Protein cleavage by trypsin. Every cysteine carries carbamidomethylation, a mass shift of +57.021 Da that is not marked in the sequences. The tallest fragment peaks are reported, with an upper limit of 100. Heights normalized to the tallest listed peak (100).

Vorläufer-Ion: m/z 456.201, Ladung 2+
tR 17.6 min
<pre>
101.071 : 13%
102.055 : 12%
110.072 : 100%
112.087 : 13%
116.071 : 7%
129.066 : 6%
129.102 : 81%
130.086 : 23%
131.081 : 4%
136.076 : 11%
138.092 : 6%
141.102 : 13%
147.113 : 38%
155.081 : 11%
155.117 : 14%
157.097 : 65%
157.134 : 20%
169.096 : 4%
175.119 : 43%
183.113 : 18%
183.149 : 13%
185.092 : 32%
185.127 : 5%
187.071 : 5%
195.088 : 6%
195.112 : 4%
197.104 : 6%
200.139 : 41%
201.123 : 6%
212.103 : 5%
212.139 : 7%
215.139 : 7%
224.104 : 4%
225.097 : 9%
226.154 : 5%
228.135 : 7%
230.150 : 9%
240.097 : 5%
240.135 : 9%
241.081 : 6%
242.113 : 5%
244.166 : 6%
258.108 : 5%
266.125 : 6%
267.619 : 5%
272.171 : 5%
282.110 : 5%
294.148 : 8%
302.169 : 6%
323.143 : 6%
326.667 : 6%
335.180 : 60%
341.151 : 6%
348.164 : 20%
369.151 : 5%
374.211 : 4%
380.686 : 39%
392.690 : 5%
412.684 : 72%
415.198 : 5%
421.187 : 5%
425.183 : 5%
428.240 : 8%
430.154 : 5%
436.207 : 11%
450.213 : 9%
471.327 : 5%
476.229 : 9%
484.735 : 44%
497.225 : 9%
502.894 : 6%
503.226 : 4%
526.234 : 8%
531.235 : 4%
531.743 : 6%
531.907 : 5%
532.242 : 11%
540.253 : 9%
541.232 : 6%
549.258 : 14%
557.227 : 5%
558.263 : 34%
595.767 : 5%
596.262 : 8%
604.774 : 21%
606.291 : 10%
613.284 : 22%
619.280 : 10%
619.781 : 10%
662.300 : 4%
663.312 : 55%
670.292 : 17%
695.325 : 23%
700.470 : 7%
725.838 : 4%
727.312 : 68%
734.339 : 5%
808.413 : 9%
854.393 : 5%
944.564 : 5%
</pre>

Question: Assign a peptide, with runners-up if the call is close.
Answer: SPGGSTMM(ox)K
Conf.: fairly high
Runners-up: SPGGSTM(ox)MK (very low)

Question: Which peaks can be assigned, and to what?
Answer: y1-18 129.102; y8(2+) 412.684; y7 727.312; a2 157.097; y7-64 663.312; y8-64(2+) 380.686; y1 147.113; b2 185.092; y1-17 130.086; y6 670.292; y6-64 606.291; y2-64 230.150; y4 526.234; y2 294.148; PGG internal 212.103; y3 425.183; b3 242.113; b3-18 224.104

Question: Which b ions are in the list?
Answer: b2 and b3.

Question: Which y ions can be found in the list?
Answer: y1, y2, y3, y4, y6, y7 and y8.